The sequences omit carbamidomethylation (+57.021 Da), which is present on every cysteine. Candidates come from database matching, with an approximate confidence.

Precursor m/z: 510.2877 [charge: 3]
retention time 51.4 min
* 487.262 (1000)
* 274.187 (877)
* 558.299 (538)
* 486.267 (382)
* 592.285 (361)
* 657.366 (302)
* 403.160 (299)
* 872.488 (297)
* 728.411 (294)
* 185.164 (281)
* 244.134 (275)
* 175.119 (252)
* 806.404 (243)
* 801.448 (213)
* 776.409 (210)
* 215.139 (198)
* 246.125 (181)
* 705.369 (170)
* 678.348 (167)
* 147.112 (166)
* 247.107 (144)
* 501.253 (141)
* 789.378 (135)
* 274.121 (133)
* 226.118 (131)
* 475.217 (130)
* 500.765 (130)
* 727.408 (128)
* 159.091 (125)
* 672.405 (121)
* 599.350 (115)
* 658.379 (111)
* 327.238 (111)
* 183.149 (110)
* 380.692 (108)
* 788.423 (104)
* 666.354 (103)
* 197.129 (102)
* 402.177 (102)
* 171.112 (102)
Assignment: KVVPTFEAVAPQSR
Certainty: near certain
Mods: none | Error: +0.2 ppm | Bonds covered: 7 of 13 | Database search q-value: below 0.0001 | Organism: Homo sapiens
Interpreted peaks: 175.119 -> y1, 244.134 -> y4²⁺, 327.238 -> b3, 475.217 -> PTFE internal, 487.262 -> y4, 558.299 -> y5, 657.366 -> y6, 672.405 -> b6, 801.448 -> b7, 872.488 -> b8

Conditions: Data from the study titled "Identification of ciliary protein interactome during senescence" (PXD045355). Sample source (organism): Homo sapiens. Proteins were subjected to digestion with trypsin. Run on Q Exactive.